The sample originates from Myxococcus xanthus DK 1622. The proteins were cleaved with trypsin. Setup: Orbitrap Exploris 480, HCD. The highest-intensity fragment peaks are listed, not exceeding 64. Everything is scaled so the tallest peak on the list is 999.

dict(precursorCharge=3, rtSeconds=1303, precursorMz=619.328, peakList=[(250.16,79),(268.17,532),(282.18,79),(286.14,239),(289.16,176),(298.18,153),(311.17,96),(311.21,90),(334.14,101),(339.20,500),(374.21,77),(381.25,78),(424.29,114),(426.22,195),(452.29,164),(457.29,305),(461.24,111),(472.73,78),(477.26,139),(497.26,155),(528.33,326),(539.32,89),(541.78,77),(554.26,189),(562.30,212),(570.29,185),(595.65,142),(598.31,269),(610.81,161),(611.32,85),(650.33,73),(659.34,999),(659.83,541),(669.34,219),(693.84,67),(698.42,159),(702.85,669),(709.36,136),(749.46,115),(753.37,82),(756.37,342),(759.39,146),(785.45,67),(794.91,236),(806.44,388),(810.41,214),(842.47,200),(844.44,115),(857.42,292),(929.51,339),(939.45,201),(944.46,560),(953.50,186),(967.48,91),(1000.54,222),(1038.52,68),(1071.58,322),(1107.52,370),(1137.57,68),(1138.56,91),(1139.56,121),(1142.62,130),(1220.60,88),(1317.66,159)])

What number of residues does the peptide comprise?
The peptide has 19 residues.

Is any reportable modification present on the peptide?
No reportable modification.

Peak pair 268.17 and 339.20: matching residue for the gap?
The gap comes to 71.03. The residue that fits is alanine (A), residue mass 71.04.

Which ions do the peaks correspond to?
y3	289.16
y4	426.22
y5	497.26
y6	598.31
y7	669.34
y8	756.37
y9	857.42
y10	944.46
y10(2+)	472.73
y11	1107.52
y11(2+)	554.26
y12	1220.60
y12(2+)	610.81
y13	1317.66
y14(2+)	702.85
y15(2+)	759.39
y16(2+)	794.91
y17(2+)	844.44
y18(3+)	595.65
b3	268.17
b4	339.20
b5	452.29
b6	539.32
b8	749.46
y13-H2O(2+)	650.33
y14-H2O(2+)	693.84
b3-H2O	250.16
a4	311.21
a5	424.29
int. ISP	298.18
int. PLY	374.21
int. SPLY	461.24

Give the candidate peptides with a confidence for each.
{"APVAISPLYSTSATAHGGR": "99%"}
Another precursor seems to contribute: LSVETFGAASTR (2+, m/z 619.82): y6 562.30, y7 709.36, y8 810.41, y9 939.45, y10 1038.52